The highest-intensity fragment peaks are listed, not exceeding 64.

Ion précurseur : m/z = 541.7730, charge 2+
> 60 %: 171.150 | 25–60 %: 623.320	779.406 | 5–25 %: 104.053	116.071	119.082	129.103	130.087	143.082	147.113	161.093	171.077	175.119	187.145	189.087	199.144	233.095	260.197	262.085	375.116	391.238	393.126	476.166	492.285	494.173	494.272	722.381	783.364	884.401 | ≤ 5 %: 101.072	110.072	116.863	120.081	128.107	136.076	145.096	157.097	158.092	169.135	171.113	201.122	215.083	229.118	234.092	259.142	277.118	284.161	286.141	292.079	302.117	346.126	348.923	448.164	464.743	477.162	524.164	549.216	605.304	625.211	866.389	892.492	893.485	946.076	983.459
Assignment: VVTC[Carbamidomethyl]MTMLK (99%)
Molecular formula: C45H83N11O13S3; Theoretical neutral mass: 1081.5334 Da; Precursor error: -1.8 ppm; Explained intensity: 60%; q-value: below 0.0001; Order taken from the database: none
Peak labels: Imm-M (104.053), y1-H2O (129.103), y1-NH3 (130.087), y1 (147.113), a2 (171.150), b2 (199.144), VT internal (201.122), MT-H2O internal (215.083), MT internal (233.095), TC[Carbamidomethyl]-CO internal (234.092), y2 (260.197), TC[Carbamidomethyl] internal (262.085), C[Carbamidomethyl]M internal (292.079), TC[Carbamidomethyl]M-H2O internal (375.116), y3 (391.238), TC[Carbamidomethyl]M internal (393.126), y4 (492.285), TC[Carbamidomethyl]MT internal (494.173), C[Carbamidomethyl]MTM internal (524.164), y5 (623.320), y6 (783.364), y7-H2O (866.389), y7 (884.401)

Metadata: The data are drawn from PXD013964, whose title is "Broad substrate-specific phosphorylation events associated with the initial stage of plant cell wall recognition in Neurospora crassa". This sample is of Neurospora crassa origin. Experimental condition: strain: FGSC 2489; genotype: wild type; medium: Vogel's salts, pre-grown on 2% sucrose; treatment: D-galacturonic acid + L-rhamnose; dose: 1 mM each; time: 2 minute. Proteins were digested with trypsin. Acquired on Q Exactive.